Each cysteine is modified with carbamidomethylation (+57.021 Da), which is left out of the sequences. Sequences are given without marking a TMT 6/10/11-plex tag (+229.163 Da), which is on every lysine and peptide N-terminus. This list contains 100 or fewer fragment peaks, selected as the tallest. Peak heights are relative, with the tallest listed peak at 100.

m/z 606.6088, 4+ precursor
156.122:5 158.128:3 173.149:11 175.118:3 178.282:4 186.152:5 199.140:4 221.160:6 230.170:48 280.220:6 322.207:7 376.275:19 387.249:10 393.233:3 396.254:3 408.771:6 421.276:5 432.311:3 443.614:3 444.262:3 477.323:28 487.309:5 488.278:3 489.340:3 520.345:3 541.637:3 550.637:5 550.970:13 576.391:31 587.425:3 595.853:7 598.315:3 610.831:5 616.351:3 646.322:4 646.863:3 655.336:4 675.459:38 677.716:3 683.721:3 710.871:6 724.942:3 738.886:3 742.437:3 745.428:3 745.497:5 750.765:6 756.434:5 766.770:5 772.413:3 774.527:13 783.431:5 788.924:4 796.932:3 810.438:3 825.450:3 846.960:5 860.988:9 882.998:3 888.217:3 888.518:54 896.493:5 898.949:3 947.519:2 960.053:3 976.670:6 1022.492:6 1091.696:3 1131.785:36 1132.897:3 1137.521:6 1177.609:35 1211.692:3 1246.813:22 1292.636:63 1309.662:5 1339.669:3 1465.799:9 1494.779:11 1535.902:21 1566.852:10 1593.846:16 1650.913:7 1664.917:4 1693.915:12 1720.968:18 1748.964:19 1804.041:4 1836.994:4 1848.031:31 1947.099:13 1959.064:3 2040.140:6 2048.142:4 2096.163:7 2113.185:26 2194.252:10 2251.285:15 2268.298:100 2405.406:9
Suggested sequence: KGEDSSDDKVVVTK
Reliability: high
Chemical formula: C94[13C]16H187N21[15N]4O34
Calculated monoisotopic mass: 2422.4090 Da
Explained intensity: 51%
Bonds covered: 11 of 13
Protein match: Neurofilament medium polypeptide (Nefm, P08553)
Protein positions: 775-788
Precursor neutral mass: 2422.406 Da
Fragment ions: {"1292.64": "b8", "888.52": "b4", "230.17": "tag ion", "675.46": "y4", "1131.79": "y6", "1177.61": "b7", "576.39": "y3", "1848.03": "b11", "477.32": "y2", "1246.81": "y7", "1535.90": "y10", "1748.96": "b10", "376.28": "y1", "1720.97": "a10", "774.53": "y5", "1947.10": "b12", "387.25": "b3++", "550.64": "b9+++", "745.50": "a3", "1836.99": "y13", "2048.14": "b13", "825.45": "b9++", "587.43": "b1", "488.28": "b5++", "724.94": "y9++"}

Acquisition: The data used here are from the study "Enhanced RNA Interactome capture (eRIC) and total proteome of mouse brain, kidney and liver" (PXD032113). Biological source: Mus musculus. The sample: strain: C57BL/6J; genotype: wild type. Digestion protease: trypsin. Tandem mass spectra were obtained on Orbitrap Fusion Lumos.